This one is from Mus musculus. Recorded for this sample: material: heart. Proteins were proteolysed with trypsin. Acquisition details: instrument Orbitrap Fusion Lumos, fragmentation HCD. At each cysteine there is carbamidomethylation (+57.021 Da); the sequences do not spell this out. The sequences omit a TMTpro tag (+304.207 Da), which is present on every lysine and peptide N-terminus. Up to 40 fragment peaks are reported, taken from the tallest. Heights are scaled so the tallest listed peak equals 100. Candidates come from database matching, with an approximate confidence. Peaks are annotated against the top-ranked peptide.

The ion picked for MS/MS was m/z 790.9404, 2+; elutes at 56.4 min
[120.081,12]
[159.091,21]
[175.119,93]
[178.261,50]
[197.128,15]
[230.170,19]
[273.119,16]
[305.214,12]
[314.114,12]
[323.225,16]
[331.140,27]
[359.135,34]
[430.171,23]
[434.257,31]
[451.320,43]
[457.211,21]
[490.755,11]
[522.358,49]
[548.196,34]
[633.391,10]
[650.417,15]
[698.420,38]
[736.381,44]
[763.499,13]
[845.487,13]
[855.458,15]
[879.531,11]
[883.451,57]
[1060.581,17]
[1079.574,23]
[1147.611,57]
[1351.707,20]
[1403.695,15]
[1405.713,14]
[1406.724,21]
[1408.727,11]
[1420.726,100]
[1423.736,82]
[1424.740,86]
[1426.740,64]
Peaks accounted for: y(1)+ +R (175.12); y(6)+ (698.42); y(7)+ +F (845.49); y(9)+ +TN (1060.58); y(10)+ +S (1147.61); b(1)+ +E (434.26); b(4)+ +STN (736.38); b(5)+ +F (883.45); b(7)+ +PV (1079.57); y(2)-NH3+ (273.12); a(5)+ (855.46); F immonium (120.08); whole tag (305.21)
Ranking: {"ESTNFPVIVDR": "90%"}
Modified residues: only the fixed ones
Elemental formula: C64[13C]7H114N16[15N]2O22
Monoisotopic mass: 1579.8531 Da
Share of listed intensity explained: 34%
Bond coverage: 6 of 10
Protein match: UMP-CMP kinase 2, mitochondrial (Cmpk2, Q3U5Q7)
Location: 321-331
Species: Mus musculus
Precursor neutral mass: 1579.866 Da
Order taken from the database: T3-N4, P6-V7, I8-D10